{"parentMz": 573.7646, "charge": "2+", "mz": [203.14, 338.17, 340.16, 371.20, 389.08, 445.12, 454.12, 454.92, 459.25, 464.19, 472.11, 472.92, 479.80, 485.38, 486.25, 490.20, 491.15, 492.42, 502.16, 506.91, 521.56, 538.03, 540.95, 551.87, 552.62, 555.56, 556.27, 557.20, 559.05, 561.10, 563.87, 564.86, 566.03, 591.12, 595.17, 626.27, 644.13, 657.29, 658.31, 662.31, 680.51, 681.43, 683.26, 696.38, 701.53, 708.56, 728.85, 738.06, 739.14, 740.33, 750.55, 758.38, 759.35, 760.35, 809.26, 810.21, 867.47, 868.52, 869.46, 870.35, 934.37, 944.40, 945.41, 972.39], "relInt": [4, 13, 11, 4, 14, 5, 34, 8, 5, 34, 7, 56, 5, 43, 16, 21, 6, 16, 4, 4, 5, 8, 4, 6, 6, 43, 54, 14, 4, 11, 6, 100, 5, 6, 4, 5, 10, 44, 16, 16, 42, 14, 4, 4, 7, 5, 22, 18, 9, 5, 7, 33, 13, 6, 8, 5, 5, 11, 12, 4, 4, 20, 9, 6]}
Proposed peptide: SDWTTAFYR (99%)
PTMs: none; Chemical formula: C53H71N13O16; Error: +0.4 ppm; Bond coverage: 7 of 8; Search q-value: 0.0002; From protein: FAS1 domain-containing protein (KP509_28G027000, A0A8T2RAN2); Location: 168-176; Observed mass: 1145.515 Da
Annotated peaks: 338.17 [y2], 485.38 [y3], 556.27 [y4], 657.29 [y5], 758.38 [y6], 944.40 [y7], 472.92 [y7^2+], 203.14 [b2], 389.08 [b3], 490.20 [b4], 591.12 [b5], 662.31 [b6], 809.26 [b7], 972.39 [b8], 371.20 [b3-H2O], 472.11 [b4-H2O], 564.86 [parent-H2O^2+], 486.25 [y3 isotope], 491.15 [b4 isotope], 557.20 [y4 isotope], 658.31 [y5 isotope], 759.35 [y6 isotope], 810.21 [b7 isotope], 945.41 [y7 isotope]

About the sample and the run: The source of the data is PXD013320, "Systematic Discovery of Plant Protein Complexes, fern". Sample source (organism): Ceratopteris richardii. Experimental condition: run type: fraction series; material: frond extract; extract: native extract, size exclusion chromatography. Peptides were generated by digestion with trypsin. These spectra were measured on Orbitrap Fusion. Fragments were measured at unit resolution, so match them within 0.5 m/z.